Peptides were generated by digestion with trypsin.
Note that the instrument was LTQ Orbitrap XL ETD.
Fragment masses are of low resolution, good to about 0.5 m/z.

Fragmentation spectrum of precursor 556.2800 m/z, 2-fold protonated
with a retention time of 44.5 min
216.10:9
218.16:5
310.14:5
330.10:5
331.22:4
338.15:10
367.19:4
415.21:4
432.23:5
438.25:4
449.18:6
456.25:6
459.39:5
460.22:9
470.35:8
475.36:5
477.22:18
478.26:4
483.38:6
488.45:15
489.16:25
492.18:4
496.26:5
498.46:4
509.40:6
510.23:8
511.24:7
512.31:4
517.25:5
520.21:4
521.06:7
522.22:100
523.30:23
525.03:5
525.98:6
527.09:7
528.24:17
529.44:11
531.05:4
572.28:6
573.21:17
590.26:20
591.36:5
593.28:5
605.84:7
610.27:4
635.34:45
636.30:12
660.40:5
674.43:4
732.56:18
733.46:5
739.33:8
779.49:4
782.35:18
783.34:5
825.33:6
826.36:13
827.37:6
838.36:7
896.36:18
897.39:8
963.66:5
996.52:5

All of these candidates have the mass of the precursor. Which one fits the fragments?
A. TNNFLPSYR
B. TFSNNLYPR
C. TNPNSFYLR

Which one? A, TNNFLPSYR.

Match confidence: high, 99%
Ions assigned: b2 = 216.10 | b3 = 330.10 | y2 = 338.15 | b4-NH3 = 460.22 | b4 = 477.22 | b4 M+1 = 478.26 | y4 = 522.22 | y4 M+1 = 523.30 | b5-H2O = 572.28 | b5-NH3 = 573.21 | b5 = 590.26 | b5 M+1 = 591.36 | y5 = 635.34 | y5 M+1 = 636.30 | y6 = 782.35 | y6 M+1 = 783.34 | y7 = 896.36 | y7 M+1 = 897.39